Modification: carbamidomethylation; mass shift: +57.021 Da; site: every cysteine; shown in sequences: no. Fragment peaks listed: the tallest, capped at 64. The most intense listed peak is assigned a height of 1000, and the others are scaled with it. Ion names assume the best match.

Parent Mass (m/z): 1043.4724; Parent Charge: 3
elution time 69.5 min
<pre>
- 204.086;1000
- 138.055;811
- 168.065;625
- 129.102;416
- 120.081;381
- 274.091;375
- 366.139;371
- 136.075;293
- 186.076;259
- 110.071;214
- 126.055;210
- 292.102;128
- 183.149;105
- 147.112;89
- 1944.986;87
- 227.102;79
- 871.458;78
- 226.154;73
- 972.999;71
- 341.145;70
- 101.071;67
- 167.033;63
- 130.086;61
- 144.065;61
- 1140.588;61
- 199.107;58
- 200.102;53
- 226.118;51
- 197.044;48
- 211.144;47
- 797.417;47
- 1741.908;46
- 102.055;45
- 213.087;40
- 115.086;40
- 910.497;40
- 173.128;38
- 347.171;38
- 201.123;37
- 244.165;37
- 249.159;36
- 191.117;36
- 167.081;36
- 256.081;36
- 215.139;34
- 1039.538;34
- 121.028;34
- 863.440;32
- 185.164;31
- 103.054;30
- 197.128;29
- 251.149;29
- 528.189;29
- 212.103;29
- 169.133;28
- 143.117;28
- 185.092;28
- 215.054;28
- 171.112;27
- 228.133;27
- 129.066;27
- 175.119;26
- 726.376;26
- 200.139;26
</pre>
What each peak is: 147.11 y1 +K, 726.38 y6, 797.42 y7 +A, 910.50 y8 +L, 1039.54 y9 +E, 1140.59 y10 +T, 171.11 b2 +GL, 228.13 b3 +G, 129.10 y1-H2O, 130.09 y1-NH3, 143.12 a2, 200.14 a3, 138.06 oxonium HexNAc fragment, 144.07 oxonium HexNAc fragment, 168.07 oxonium HexNAc-2H2O, 186.08 oxonium HexNAc-H2O, 204.09 oxonium HexNAc, 274.09 oxonium NeuAc-H2O, 292.10 oxonium NeuAc, 366.14 oxonium HexHexNAc, 528.19 oxonium Hex2HexNAc, 871.46 Y0++, 973.00 Y1++, 1741.91 Y0, 1944.99 Y1, 197.13 int LT-H2O, 215.14 int LT, 251.15 int IH, 102.06 imm E, 110.07 imm H, 120.08 imm F
Sequences that fit: {"GLGFN[+1386.4920]LTELAEAEIHK": "probable"}
Modifications: an N-glycan of composition HexNAc3Hex3NeuAc1 on N5; Elemental formula: C131H210N24O63; Theoretical neutral mass: 3127.3967 Da; Bonds covered: 8 of 15; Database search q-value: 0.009; Protein: Alpha-1-antiproteinase (SERPINA1, P34955); Neutral mass: 3127.395 Da

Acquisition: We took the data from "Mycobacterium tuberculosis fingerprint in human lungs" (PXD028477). The study's record names Homo sapiens and Mycobacterium tuberculosis H37Rv. Experimental condition: material: exhaled breath condensate; extract: total protein, trypsin digest. Digest: trypsin. These spectra were measured on Q Exactive HF-X.